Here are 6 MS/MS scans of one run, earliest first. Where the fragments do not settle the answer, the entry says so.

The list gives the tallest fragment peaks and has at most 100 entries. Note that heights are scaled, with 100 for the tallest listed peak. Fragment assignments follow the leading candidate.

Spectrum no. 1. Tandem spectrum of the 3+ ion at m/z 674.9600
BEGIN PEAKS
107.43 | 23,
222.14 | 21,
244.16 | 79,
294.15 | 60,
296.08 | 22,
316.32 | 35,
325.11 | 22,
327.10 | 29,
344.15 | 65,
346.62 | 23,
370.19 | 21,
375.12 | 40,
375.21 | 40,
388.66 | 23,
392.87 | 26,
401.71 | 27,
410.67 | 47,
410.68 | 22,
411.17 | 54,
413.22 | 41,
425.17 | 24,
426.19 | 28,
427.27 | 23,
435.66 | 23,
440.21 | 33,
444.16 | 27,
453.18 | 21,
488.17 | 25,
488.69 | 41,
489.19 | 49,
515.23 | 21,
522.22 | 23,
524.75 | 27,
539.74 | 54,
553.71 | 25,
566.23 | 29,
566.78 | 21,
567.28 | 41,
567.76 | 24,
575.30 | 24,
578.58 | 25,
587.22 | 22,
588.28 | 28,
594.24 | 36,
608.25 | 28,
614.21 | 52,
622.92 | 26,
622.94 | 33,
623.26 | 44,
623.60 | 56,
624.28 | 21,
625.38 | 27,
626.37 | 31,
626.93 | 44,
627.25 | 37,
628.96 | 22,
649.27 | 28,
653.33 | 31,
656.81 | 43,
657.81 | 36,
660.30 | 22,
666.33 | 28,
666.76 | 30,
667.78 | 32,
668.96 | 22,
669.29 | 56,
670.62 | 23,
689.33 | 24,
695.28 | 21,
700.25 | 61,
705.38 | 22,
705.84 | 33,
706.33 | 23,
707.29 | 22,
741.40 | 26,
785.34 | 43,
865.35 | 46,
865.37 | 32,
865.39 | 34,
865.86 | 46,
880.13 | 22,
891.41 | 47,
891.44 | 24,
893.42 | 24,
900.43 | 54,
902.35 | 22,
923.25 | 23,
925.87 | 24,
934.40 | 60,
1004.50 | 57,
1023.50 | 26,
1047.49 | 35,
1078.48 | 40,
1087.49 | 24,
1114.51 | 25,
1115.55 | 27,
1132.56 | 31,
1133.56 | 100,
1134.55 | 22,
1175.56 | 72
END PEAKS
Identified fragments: y10 (1175.56) | b2 (294.15) | precursor-NH3+++ (669.29) | y7 (900.43) | b4 (614.21) | b14-H2O++ (865.35) | y14++ iso1 (865.86) | y11++ (656.81) | y13++ (785.34) | b8++ (488.69) | y3 (413.22) | y8 (1047.49) | y14++ (865.37) | a3 (426.19) | y10++ (588.28) | y5 (625.38) | precursor-H2O+++ (668.96) | b7++ (453.18)
Hits:
- [Carbamidomethyl]-VHC[Carbamidomethyl]C[Carbamidomethyl]PHGAFC[Carbamidomethyl]DLVHTR	uncertain
- VH[Carbamidomethyl]C[Carbamidomethyl]C[Carbamidomethyl]PHGAFC[Carbamidomethyl]DLVHTR	outside chance
The doubt is over which residue is modified.
Observed mass: 2021.858 Da

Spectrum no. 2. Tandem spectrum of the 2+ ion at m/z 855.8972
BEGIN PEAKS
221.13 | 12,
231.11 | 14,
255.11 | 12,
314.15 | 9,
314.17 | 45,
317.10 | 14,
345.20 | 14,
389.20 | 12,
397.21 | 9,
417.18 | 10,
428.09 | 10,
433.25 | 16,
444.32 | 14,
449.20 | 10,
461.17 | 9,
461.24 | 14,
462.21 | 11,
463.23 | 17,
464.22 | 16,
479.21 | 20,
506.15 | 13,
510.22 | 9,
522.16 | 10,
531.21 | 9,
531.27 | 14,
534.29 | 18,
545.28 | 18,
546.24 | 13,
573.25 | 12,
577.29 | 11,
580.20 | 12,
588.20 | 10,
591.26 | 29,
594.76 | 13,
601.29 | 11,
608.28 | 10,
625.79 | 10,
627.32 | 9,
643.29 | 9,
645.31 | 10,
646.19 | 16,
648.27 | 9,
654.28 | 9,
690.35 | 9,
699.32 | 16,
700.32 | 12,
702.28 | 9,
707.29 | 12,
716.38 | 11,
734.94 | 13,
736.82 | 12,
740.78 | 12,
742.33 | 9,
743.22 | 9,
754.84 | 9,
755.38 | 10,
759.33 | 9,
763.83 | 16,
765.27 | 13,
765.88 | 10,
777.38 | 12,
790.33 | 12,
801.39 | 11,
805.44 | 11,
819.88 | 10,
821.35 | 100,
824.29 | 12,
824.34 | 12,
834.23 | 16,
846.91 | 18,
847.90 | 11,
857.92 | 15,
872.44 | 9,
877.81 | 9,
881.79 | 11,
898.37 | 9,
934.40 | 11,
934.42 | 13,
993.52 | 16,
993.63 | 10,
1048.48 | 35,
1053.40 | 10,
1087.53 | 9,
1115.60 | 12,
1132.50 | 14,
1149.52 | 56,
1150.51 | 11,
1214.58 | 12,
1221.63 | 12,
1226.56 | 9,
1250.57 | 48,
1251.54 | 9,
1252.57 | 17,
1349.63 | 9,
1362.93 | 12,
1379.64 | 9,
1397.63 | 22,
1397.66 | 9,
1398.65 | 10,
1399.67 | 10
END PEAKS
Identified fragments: y6 (821.35) | y9 (1149.52) | y10 (1250.57) | b3 (314.17) | y8 (1048.48) | y4 (591.26) | EFTT internal (479.21) | precursor-H2O++ (846.91) | y12++ (763.83) | FTTN internal (464.22) | y11++ (699.32) | b4 (461.24) | y9-NH3 (1132.50) | y7 (934.42) | y4-H2O (573.25) | b7 (777.38) | AEFT internal (449.20) | b6-H2O (645.31) | y10++ (625.79) | y11 iso1 (1398.65) | y5-H2O (702.28) | b8-H2O (872.44) | y11 (1397.66) | y12-H2O++ (754.84) | y11-H2O (1379.64)
Hits:
- IAEFTTNLTEEEE[Carbamidomethyl]K	outside chance
- IAEFTTNLTEE[Carbamidomethyl]EEK	outside chance
- IAEFTTNLTEEE[Carbamidomethyl]EK	outside chance
The doubt is over which residue is modified.
Observed mass: 1709.780 Da

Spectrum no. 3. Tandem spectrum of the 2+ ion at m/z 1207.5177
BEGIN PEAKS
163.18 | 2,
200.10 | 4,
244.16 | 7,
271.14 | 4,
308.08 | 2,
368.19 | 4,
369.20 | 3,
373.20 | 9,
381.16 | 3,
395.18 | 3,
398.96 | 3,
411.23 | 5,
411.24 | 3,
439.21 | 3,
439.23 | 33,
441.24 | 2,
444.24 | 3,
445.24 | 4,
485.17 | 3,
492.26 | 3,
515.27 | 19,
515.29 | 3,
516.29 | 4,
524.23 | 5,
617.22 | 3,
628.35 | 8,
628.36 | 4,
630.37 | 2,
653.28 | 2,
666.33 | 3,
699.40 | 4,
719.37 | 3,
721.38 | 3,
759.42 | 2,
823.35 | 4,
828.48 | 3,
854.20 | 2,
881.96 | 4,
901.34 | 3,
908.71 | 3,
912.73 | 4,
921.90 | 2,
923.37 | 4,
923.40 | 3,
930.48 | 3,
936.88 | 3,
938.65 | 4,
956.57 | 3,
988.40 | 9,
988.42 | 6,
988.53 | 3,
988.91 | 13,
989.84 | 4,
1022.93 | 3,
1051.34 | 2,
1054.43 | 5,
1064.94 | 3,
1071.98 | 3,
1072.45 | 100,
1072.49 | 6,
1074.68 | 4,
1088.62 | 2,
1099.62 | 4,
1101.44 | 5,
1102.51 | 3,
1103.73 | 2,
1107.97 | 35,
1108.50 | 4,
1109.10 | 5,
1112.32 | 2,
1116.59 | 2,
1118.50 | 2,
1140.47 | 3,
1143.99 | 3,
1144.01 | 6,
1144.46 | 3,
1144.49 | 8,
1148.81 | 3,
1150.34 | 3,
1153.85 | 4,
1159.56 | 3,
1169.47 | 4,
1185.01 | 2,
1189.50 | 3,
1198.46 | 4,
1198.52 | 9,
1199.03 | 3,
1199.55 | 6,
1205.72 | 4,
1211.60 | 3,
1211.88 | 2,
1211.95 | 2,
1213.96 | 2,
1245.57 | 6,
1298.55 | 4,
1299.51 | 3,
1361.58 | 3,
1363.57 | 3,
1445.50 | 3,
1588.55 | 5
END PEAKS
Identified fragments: y19++ (1072.45) | y20++ (1107.97) | b5 (439.23) | y3 (373.20) | precursor-H2O++ (1198.52) | y2 (244.16) | y17++ (988.42) | y11 (1245.57) | b10 (1054.43) | b4 (368.19) | b2 (200.10) | b11 (1169.47) | y7 (699.40) | b3 (271.14) | y6 (628.36) | y5 (515.29) | precursor-NH3++ (1199.03) | b9 (923.40) | y4 (444.24) | PAPEEE internal (653.28)
Hits:
- [Carbamidomethyl]-AAAPAPEEEMDEC[Carbamidomethyl]EQALAAEPK	favoured
Observed mass: 2413.021 Da

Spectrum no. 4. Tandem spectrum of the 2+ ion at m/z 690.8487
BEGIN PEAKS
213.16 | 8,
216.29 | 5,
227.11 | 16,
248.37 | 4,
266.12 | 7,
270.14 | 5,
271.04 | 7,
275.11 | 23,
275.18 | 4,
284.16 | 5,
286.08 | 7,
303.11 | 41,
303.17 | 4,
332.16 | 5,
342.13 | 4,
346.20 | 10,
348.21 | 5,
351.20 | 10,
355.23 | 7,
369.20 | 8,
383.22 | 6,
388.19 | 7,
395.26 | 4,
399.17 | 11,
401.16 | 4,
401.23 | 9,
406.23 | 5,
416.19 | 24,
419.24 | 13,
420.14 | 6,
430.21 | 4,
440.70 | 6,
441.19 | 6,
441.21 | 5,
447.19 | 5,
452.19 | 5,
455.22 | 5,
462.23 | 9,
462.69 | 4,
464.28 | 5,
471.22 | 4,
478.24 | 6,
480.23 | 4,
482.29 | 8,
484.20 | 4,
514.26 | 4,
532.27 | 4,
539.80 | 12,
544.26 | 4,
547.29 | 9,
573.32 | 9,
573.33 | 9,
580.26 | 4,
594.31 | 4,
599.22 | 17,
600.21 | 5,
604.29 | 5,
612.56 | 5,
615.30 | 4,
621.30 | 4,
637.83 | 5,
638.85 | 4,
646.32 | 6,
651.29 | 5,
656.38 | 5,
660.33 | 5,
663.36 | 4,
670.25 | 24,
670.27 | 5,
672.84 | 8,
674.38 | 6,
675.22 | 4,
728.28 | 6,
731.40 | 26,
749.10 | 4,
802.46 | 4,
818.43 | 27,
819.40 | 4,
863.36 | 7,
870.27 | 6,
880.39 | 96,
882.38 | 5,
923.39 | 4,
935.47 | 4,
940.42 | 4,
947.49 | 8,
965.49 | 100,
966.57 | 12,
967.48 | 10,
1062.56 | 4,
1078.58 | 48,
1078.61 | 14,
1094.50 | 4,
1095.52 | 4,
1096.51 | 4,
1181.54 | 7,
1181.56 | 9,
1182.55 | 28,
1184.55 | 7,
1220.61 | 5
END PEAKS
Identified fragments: y10 (965.49) | y11 (1078.58) | b2 (303.11) | y9 (818.43) | y8 (731.40) | b3 (416.19) | a2 (275.11) | y11++ (539.80) | b3-NH3 (399.17) | y4 (346.20) | y6 (573.33) | y10-H2O (947.49) | b2-NH3 (286.08) | a3 (388.19) | y7 (674.38)
Hits:
- [Carbamidomethyl]-NMLFSGTNIAAGK	uncertain
- NM[Carbamidomethyl]LFSGTNIAAGK	outside chance
The doubt is over which residue is modified.
Observed mass: 1379.683 Da

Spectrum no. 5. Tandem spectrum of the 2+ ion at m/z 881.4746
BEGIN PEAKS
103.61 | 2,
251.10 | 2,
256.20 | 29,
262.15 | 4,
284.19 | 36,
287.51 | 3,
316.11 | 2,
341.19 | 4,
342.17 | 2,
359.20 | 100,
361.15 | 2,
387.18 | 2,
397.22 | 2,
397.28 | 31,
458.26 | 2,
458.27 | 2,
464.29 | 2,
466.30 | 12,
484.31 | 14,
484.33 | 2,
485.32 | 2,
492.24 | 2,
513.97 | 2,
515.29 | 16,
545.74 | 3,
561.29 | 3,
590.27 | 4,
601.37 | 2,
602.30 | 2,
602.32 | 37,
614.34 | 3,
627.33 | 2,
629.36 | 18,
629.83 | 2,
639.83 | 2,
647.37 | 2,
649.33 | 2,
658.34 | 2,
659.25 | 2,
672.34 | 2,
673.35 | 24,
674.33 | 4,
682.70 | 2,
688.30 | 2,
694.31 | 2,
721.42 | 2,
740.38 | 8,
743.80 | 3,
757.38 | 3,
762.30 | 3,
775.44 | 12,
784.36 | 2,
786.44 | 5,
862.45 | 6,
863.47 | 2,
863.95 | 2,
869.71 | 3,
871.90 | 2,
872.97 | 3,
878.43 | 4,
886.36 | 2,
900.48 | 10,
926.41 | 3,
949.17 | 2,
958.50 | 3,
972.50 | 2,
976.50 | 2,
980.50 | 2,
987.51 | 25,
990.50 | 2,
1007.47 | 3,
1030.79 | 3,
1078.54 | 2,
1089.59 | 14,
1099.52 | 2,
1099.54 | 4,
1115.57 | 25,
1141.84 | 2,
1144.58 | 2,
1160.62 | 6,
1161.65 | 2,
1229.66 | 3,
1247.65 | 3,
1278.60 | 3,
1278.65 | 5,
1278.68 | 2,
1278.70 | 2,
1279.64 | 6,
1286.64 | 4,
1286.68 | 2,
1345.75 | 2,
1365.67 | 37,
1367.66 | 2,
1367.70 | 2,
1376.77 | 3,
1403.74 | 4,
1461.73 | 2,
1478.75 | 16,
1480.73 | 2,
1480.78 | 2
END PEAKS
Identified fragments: y3 (359.20) | y6 (602.32) | y13 (1365.67) | b2 (284.19) | b3 (397.28) | a2 (256.20) | y11 (1115.57) | b5-H2O (629.36) | y5 (515.29) | y14 (1478.75) | b4 (484.31) | b4-H2O (466.30) | y12 iso1 (1279.64) | b10 (1160.62) | y12 (1278.65) | y2 (262.15) | y3-H2O (341.19) | b13 (1403.74) | y13-H2O++ (674.33) | precursor-NH3++ (872.97) | b11-H2O (1229.66) | b11 (1247.65) | y14-NH3 (1461.73) | b5 (647.37) | y3-NH3 (342.17) | b12-H2O (1286.68) | y4 (458.27) | y12++ (639.83)
Hits:
- [Carbamidomethyl]-LLISYASNLQSGVPSR	uncertain
- [Carbamidomethyl]-LLIYSASNLQSGVPSR	outside chance
Two adjacent residues could be the other way round.
Observed mass: 1760.935 Da

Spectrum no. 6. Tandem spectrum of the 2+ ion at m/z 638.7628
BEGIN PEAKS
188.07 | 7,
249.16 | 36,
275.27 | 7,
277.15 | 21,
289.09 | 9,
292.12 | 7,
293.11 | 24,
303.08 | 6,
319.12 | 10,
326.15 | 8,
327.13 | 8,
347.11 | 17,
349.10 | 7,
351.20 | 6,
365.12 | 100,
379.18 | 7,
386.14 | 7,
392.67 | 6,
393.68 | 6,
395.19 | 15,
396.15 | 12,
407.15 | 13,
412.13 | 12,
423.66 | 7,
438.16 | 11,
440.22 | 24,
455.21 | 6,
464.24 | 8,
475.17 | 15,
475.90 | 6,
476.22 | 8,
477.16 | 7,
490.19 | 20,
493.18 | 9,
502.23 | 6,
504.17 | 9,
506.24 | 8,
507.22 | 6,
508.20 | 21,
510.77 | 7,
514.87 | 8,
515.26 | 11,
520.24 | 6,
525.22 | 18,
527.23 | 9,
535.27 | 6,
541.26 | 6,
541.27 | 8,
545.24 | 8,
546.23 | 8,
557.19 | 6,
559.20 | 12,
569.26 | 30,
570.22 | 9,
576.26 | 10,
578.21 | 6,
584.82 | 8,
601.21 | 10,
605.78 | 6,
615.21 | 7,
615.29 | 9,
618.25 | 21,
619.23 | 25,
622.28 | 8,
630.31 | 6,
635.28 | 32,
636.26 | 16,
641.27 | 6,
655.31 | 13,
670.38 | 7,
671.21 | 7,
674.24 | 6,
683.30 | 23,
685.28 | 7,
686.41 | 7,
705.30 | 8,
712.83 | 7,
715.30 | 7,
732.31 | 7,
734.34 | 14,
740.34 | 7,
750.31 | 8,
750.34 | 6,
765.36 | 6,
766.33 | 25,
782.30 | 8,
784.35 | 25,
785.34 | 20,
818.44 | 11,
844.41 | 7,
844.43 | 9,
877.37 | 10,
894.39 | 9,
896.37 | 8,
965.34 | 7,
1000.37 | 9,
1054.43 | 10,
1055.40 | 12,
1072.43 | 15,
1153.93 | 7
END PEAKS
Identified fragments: y2 (365.12) | a2 (249.16) | b4 (569.26) | b6-H2O (766.33) | b6 (784.35) | b3 (440.22) | b5 (683.30) | YENT internal (508.20) | b2 (277.15) | y2-H2O (347.11) | b8 (1072.43) | YEN internal (407.15) | b8-NH3 (1055.40) | b8-H2O (1054.43) | y7 (1000.37) | b7-H2O (894.39) | y3 (493.18) | a4 (541.26)
Hits:
- YLYENTQC[Carbamidomethyl]W	secure
Formula: C58H77N13O18S | Observed mass: 1275.511 Da | Cleavage: one end was not made by the enzyme

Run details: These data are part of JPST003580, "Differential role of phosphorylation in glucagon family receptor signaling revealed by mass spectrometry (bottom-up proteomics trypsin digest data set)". The sample is from Homo sapiens. Sample conditions: strain: FreeStyle 293-F; material: cells; treatment: GIP (1-42); dose: 1 µM; time: 10 min. Proteolysis was carried out with trypsin.